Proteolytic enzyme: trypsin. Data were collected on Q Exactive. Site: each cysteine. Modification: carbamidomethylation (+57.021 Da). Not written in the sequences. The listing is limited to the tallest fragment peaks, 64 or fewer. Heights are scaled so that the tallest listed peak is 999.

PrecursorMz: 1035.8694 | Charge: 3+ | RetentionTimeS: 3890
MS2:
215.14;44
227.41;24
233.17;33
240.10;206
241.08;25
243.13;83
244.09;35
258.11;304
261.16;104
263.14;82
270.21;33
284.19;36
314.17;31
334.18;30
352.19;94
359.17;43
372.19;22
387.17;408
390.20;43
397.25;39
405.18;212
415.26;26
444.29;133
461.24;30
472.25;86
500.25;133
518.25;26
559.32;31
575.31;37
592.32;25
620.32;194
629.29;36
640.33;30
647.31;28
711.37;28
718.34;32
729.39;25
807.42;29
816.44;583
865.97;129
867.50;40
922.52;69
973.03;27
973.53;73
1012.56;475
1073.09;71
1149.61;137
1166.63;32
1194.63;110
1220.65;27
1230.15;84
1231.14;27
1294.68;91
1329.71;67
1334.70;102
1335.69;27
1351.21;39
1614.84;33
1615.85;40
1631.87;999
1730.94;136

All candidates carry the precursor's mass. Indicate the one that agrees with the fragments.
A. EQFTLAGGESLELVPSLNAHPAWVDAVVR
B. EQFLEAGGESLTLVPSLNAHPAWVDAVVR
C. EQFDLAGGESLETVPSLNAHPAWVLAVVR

EQFLEAGGESLTLVPSLNAHPAWVDAVVR, labeled B.

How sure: firm
Peak assignments:
215.14 int(LT)
233.17 int(FL-CO)
240.10 b(2)-H2O
241.08 b(2)-NH3
243.13 int(LE)
244.09 int(GGE)
258.11 b(2)
261.16 int(FL)
314.17 int(LEA)
372.19 int(FLE-H2O)
387.17 b(3)-H2O
390.20 int(FLE)
397.25 int(LVPS)
405.18 b(3)
415.26 int(SLTL)
444.29 y(4)
461.24 int(FLEA)
500.25 b(4)-H2O
518.25 b(4)
559.32 y(5)
575.31 y(10)^2+
620.32 int(PSLNAH)
629.29 b(5)-H2O
647.31 b(5)
718.34 b(6)
807.42 y(15)-H2O^2+
816.44 y(15)^2+
865.97 y(16)^2+
922.52 y(17)^2+
973.03 y(18)^2+
1012.56 y(9)
1073.09 y(20)^2+
1149.61 y(10)
1194.63 y(23)^2+
1220.65 y(11)
1230.15 y(24)^2+
1294.68 y(25)^2+
1334.70 y(12)
1351.21 y(26)^2+
1614.84 y(15)-NH3
1615.85 y(15)-NH3 iso1
1631.87 y(15)
1730.94 y(16)